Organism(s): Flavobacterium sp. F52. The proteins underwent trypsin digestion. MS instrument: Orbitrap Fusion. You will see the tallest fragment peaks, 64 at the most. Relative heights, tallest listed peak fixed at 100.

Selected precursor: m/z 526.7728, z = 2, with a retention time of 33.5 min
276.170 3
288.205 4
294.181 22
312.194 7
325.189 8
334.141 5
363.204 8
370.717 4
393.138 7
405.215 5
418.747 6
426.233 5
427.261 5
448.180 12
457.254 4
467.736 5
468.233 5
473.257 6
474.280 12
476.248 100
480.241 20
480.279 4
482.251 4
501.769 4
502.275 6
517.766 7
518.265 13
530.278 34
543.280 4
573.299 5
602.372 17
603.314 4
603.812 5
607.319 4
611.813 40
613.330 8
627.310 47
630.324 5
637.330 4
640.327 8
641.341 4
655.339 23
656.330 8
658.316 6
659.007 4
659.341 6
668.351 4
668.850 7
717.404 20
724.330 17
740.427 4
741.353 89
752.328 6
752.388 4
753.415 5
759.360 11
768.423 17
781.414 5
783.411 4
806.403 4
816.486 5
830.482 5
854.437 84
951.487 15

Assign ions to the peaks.
294.181 -> y(2), 480.241 -> y(4), 627.310 -> y(5), 741.353 -> y(6), 854.437 -> y(7), 951.487 -> y(8), 476.248 -> y(8)(2+), 312.194 -> b(3), 426.233 -> b(4), 573.299 -> b(5), 630.324 -> b(6), 759.360 -> b(7), 276.170 -> y(2)-H2O, 405.215 -> y(3)-H2O, 724.330 -> y(6)-NH3, 467.736 -> y(8)-NH3(2+), 517.766 -> precursor-H2O(2+), 518.265 -> precursor-NH3(2+), 334.141 -> int(FGE), 448.180 -> int(NFGE), 658.316 -> int(PLNFGE), 468.233 -> y(8)-NH3(2+)+i

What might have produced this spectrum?
1. TPLNFGEFK (prob. 0.99)

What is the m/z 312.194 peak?
Peak m/z 312.194 -> b(3): the first 3 residues (TPL), charge 1+.